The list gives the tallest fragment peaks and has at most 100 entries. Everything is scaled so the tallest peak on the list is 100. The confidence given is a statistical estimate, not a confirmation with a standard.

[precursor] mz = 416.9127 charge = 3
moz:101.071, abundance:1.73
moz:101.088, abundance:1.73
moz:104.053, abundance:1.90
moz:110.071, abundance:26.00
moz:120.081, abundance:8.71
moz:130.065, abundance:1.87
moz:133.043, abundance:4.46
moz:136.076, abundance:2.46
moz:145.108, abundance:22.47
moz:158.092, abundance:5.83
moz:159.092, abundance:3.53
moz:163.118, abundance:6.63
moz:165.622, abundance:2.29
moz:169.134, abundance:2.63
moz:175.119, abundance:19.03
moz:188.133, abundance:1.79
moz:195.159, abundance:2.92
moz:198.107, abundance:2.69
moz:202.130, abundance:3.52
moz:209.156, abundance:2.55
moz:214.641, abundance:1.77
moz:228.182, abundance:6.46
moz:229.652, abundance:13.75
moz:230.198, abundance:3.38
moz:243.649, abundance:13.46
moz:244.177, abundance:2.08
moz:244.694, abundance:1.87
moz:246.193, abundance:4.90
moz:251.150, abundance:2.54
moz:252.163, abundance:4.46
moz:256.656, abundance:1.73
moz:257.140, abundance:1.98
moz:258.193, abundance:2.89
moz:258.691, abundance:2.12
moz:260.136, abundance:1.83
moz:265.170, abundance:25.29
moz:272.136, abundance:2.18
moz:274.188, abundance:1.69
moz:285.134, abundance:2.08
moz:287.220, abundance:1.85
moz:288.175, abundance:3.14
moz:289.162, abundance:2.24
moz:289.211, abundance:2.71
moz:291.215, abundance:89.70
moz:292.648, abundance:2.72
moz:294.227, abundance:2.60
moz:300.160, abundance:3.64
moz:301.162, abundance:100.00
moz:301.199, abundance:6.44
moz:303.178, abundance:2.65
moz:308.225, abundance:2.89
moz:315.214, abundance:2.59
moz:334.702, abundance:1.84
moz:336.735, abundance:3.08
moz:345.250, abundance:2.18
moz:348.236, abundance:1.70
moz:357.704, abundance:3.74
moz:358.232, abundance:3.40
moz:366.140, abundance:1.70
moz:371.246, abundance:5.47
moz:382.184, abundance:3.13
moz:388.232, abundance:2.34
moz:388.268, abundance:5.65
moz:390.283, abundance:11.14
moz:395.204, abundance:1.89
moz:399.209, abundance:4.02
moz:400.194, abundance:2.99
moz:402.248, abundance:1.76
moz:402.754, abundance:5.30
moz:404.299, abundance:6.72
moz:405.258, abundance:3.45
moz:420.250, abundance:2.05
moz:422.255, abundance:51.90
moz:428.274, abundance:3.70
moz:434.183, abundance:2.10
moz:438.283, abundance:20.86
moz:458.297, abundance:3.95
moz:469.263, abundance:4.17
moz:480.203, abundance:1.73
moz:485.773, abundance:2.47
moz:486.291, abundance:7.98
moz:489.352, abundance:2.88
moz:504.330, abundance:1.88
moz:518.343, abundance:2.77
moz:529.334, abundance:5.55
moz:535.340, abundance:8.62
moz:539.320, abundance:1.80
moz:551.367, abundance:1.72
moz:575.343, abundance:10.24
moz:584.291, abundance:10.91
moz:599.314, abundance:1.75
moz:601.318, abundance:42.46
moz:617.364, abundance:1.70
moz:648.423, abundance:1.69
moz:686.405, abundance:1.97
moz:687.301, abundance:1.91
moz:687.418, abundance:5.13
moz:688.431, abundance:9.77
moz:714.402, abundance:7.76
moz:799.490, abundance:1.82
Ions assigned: 101.07 is immonium Q, 104.05 is immonium M, 145.11 is intact tag, 243.65 is b3(2+), 274.19 is y1-17, 291.22 is y1, 292.65 is b4-17(2+), 301.16 is b4(2+), 357.70 is b5(2+), 358.23 is b2, 422.26 is y2, 458.30 is a3, 469.26 is b3-17, 486.29 is b3, 535.34 is y3, 584.29 is b4-17, 601.32 is b4, 648.42 is y4, 686.41 is a5, 714.40 is b5
Suggested sequence: [+144.1021]-RGQDLIMK[+144.1021] - 0.90
Formula: C48[13C]6H97N15[15N]2O14S; Error: -8.1 ppm; Share of listed intensity explained: 52%; Backbone bonds with an ion: 6 of 7; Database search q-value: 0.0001; Protein: DnaJ homolog subfamily A member 4 (Dnaja4, Q9JMC3); Residues: 255-262; Residues the ladder does not order: R1-G2

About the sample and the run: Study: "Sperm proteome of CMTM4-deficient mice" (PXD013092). The sample is from Mus musculus. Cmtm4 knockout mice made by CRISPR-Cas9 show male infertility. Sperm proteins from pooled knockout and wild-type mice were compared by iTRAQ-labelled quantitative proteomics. Experimental condition: material: sperm; itraq mix: Cmtm4 knockout and wild type. The enzyme used for digestion was trypsin. Spectra from Q Exactive.